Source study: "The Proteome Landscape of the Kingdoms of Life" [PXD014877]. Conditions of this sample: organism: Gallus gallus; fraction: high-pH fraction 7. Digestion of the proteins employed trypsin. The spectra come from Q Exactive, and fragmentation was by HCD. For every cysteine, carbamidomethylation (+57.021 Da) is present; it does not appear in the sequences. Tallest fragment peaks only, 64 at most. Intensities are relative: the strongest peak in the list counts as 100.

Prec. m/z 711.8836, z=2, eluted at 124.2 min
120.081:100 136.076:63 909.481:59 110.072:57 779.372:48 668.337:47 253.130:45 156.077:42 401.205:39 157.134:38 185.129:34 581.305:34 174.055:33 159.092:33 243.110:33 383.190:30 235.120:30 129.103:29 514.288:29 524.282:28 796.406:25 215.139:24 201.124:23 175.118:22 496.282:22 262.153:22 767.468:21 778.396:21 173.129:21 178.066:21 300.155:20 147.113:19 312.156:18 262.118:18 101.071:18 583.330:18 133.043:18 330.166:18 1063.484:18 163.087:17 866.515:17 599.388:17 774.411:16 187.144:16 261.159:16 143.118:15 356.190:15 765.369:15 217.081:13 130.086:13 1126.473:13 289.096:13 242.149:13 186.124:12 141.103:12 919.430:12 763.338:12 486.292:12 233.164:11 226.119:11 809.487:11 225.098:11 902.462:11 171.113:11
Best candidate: ALDTLIQSGPALSH
Assignment confidence: 99%
Alternative assignments: none in contention
Molecular formula: C62H103N17O21 | Theoretical neutral mass: 1421.7514 Da | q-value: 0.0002 | Precursor neutral mass: 1421.753 Da
Peaks accounted for: 101.071 (imm Q), 110.072 (imm H), 156.077 (y(1)), 157.134 (a(2)), 173.129 (LS-CO internal), 185.129 (b(2)), 187.144 (TL-CO internal), 201.124 (LS internal), 215.139 (TL internal), 217.081 (DT internal), 225.098 (y(2)-H2O), 226.119 (GPA internal), 242.149 (IQ internal), 243.110 (y(2)), 300.155 (b(3)), 312.156 (LDT-H2O internal), 330.166 (LDT internal), 356.190 (y(3)), 383.190 (b(4)-H2O), 401.205 (b(4)), 486.292 (a(5)), 496.282 (b(5)-H2O), 514.288 (b(5)), 524.282 (y(5)), 581.305 (y(6)), 668.337 (y(7)), 779.372 (y(8)-NH3), 909.481 (y(9))